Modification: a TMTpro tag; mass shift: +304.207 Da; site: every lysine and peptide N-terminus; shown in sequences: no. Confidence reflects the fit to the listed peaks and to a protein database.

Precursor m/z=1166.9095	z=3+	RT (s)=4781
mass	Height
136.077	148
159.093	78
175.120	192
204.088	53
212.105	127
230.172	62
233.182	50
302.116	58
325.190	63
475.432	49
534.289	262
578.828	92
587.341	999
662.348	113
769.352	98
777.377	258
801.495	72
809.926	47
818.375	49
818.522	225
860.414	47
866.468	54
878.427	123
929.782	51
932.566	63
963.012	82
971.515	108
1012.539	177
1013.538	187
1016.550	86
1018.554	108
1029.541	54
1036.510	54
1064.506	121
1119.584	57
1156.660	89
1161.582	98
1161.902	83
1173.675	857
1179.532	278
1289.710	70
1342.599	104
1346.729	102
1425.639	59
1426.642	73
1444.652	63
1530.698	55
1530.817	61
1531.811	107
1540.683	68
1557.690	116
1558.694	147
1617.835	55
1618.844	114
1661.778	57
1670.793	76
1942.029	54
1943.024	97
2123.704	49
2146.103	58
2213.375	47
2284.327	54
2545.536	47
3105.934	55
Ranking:
1. NDQDTWDYTNPNLSGQGDPGSNPNKR [99%]
PTMs: only the fixed ones; Molecular formula: C135[13C]14H226N40[15N]4O53; Theoretical neutral mass: 3497.6693 Da; Precursor error: +10.7 ppm; Matched intensity: 68%; Backbone bonds with an ion: 14 of 25; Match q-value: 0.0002; Source protein: Heterogeneous nuclear ribonucleoprotein L (Hnrnpl, Q8R081); Precursor neutral mass: 3497.707 Da; Order taken from the database: N1-D2, T9-N10, P11-L13, G15-D18, P19-S21, P23-K25
Ion assignments: imm. Y = 136.077, imm. W = 159.093, y1 = 175.120, internal NP = 212.105, internal WD = 302.116, internal PNL = 325.190, b2 = 534.289, y8-NH3++ = 578.828, y8++ = 587.341, b3 = 662.348, b4 = 777.377, y4-NH3 = 801.495, y4 = 818.522, b5-H2O = 860.414, b5 = 878.427, y5 = 932.566, y16++ = 971.515, a6 = 1036.510, b6 = 1064.506, y8 = 1173.675, b7 = 1179.532, b8 = 1342.599, b9-H2O = 1425.639, b9-H2O M+1 = 1426.642, y12 = 1530.817, y12 M+1 = 1531.811, b10 = 1557.690, b10 M+1 = 1558.694, y13 = 1617.835, y16 = 1942.029, y16 M+1 = 1943.024

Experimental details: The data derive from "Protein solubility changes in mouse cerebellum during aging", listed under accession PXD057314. The sample analysed here came from Mus musculus. Sample conditions: run type: fraction series; material: cerebellum; fraction: 54. Proteolytic enzyme: trypsin. Note that the data were acquired on Orbitrap Exploris 480 with HCD fragmentation.